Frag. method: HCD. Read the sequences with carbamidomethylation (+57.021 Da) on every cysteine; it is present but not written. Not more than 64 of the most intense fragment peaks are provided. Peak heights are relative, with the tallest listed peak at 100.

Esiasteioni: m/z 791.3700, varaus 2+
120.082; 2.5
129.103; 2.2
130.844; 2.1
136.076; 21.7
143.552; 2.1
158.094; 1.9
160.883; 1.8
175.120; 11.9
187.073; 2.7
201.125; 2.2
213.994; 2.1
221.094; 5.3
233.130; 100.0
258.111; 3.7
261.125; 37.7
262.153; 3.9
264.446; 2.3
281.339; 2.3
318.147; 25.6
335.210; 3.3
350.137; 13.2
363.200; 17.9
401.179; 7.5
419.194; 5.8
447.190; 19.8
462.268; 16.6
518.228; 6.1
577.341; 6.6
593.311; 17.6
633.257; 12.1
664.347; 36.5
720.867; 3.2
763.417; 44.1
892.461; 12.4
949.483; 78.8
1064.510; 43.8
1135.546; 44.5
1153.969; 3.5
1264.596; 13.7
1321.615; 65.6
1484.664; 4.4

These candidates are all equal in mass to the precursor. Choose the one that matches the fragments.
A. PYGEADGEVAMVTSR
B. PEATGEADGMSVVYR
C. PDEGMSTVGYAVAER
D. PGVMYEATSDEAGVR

Candidate A. Matched b and y ions: 19 for A, 2 for B, 2 for C and 2 for D.

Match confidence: 99%
Labelled peaks: 136.076: immonium Y | 158.094: y1-NH3 | 175.120: y1 | 187.073: int(GE) | 201.125: int(VT) | 221.094: int(YG) | 233.130: a2 | 258.111: int(GEA) | 261.125: b2 | 262.153: y2 | 318.147: b3 | 350.137: int(YGE) | 363.200: y3 | 419.194: a4 | 447.190: b4 | 462.268: y4 | 518.228: b5 | 593.311: y5 | 633.257: b6 | 664.347: y6 | 763.417: y7 | 892.461: y8 | 949.483: y9 | 1064.510: y10 | 1135.546: y11 | 1264.596: y12 | 1321.615: y13 | 1484.664: y14